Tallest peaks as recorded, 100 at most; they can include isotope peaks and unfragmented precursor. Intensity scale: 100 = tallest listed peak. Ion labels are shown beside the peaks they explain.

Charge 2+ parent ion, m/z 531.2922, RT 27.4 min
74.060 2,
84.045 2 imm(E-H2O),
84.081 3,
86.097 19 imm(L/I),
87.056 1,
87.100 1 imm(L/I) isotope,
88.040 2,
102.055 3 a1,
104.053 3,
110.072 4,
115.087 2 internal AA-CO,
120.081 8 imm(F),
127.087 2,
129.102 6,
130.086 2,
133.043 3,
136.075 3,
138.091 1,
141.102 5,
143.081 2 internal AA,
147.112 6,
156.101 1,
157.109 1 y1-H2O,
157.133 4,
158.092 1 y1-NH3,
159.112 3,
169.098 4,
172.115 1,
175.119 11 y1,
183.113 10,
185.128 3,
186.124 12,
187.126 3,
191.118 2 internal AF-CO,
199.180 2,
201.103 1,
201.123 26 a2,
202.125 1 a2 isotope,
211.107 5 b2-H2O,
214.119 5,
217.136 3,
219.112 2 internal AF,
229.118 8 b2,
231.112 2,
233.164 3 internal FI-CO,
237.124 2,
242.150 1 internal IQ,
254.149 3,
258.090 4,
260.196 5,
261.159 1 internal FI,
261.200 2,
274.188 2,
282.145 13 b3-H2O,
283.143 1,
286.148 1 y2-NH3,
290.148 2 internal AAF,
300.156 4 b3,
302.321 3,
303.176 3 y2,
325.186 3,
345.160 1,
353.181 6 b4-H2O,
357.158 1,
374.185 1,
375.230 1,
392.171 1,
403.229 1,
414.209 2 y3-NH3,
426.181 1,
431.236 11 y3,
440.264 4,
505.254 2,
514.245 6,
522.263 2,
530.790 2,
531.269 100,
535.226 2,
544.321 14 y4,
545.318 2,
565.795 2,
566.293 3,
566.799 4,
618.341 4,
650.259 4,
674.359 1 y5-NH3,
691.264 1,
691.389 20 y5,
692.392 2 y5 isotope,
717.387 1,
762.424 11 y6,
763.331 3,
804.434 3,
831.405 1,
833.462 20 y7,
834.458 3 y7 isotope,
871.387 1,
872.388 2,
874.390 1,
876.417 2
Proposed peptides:
#1 EVAAFIQQR: 0.99
Modified residues: none
Monoisotopic mass: 1060.5665 Da
Backbone bonds with an ion: 7 of 8
Protein match: Putative Alanine aminotransferase (QR46_2475, A0A132NU12)
Protein positions: 131-139
Precursor neutral mass: 1060.570 Da
Order not shown by the fragments: E1-V2

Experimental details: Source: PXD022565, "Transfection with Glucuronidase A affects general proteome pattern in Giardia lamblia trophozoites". The sample was prepared from Giardia duodenalis assemblage B. The sample: strain: WBC6; material: trophozoites; genotype: wild type (untransfected); medium: modified TYI-S-33. Enzymatic digestion was performed using trypsin. Fragmentation by HCD; spectra measured on Q Exactive HF.